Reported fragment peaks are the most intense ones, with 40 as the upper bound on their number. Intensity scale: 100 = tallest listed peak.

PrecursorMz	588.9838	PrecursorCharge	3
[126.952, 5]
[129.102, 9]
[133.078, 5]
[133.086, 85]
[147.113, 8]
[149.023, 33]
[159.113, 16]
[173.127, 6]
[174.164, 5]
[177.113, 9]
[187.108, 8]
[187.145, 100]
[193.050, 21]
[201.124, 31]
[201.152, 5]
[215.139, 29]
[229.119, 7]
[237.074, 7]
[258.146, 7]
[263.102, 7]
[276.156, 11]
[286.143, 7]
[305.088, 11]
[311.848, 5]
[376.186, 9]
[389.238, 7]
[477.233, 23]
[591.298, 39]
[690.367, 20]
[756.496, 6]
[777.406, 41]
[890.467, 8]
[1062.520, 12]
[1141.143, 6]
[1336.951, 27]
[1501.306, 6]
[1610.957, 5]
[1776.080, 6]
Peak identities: 147.11 = y(1), 276.16 = y(2), 389.24 = y(3), 591.30 = y(5), 690.37 = y(6), 777.41 = y(7), 1062.52 = y(10), 215.14 = b(2), 477.23 = b(4), 129.10 = y(1)-H2O, 258.15 = y(2)-H2O, 187.15 = a(2), 159.11 = internal SV-CO, 173.13 = internal LS-CO, 187.11 = internal SV, 201.12 = internal LS, 229.12 = internal DI, 263.10 = internal FD, 376.19 = internal IFD
Peptide matches:
  TIFDILGDLSVSDLEK, very strong, 99%
Elemental formula: C79H129N17O28
Mass error: +5.8 ppm
Intensity explained: 60%
Backbone bonds with an ion: 9 of 15
Source protein: MTHFR SAM-binding regulatory domain-containing protein (SMACR_00862, A0A8S9A7I5)
Residues: 539-554
Measured neutral mass: 1763.930 Da
Order taken from the database: T1-I2, F3-D4, G7-L9, S12-D13

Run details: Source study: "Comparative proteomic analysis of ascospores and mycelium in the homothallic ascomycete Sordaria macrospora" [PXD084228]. Sample species: Sordaria macrospora. Sample details: genotype: wild type; medium: SWG medium. Proteolysis: trypsin. Measured on Q Exactive HF (HCD).